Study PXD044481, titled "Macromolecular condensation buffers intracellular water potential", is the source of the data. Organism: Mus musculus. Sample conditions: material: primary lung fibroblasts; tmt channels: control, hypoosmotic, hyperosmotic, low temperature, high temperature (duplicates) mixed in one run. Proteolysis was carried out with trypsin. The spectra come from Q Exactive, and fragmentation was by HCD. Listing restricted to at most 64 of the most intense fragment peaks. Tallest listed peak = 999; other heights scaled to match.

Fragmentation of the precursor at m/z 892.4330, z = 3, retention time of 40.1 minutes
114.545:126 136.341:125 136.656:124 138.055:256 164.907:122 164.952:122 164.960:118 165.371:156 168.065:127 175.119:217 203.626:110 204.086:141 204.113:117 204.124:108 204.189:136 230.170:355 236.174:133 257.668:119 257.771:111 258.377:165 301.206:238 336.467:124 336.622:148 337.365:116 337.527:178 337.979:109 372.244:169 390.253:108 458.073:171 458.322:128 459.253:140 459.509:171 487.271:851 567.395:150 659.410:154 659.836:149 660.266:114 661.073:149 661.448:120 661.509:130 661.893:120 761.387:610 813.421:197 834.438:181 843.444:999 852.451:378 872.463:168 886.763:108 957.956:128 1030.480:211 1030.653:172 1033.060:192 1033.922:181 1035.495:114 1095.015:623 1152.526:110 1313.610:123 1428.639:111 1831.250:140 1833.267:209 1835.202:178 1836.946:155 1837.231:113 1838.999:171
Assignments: 175.119 (y1+ +R) | 761.387 (y9+) | 1030.480 (y12+ +PGD) | 1095.015 (y27++) | 1152.526 (y28++ +N[Deamidated]) | 301.206 (b1+ +[TMT6plex]-A) | 372.244 (b2+ +A) | 487.271 (b3+ +N[Deamidated]) | 957.956 (b21++) | 1313.610 (y15-NH3+) | 886.763 (precursor-NH3+++) | 230.170 (whole tag)
Potential peptides:
- [TMT6plex]-AAN[Deamidated]AASGAGGSSAAAGSRPGDGGSLGSGAR - tentative
Observed mass: 2674.277 Da